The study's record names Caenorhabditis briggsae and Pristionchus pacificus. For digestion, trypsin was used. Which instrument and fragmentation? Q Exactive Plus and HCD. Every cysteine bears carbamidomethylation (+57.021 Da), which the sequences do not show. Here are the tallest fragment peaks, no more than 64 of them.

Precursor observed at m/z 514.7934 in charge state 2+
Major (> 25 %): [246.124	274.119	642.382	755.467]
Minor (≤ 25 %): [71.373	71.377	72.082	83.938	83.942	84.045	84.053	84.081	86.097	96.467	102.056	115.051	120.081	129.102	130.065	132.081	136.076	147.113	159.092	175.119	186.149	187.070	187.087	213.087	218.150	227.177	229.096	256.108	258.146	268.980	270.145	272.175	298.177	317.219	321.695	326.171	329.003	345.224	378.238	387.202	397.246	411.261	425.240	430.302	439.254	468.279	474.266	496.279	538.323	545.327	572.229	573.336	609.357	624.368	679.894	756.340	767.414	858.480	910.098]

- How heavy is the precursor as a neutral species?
  The value is 1027.572 Da, the product of (m/z − 1.00728) and 2.

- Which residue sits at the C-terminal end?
  The residue is lysine (K).

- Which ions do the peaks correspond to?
  72.082: Imm-V | 84.081: Imm-K-NH3 | 86.097: Imm-L/I | 129.102: y1-H2O | 147.113: y1 | 159.092: Imm-W | 213.087: int(PD) | 218.150: y2 | 246.124: a2 | 256.108: b2-H2O | 274.119: b2 | 317.219: y3 | 321.695: y6^2 | 326.171: int(LPD) | 378.238: y7^2 | 387.202: b3 | 425.240: int(PDIV) | 430.302: y4 | 439.254: int(LPDI) | 496.279: int(PDIVA) | 545.327: y5 | 624.368: y6-H2O | 642.382: y6 | 755.467: y7

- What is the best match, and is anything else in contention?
  SWLPDIVAK
Match confidence: confident, 99%

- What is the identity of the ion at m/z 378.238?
  m/z 378.238 is y7^2: the last 7 residues (LPDIVAK), charge 2+.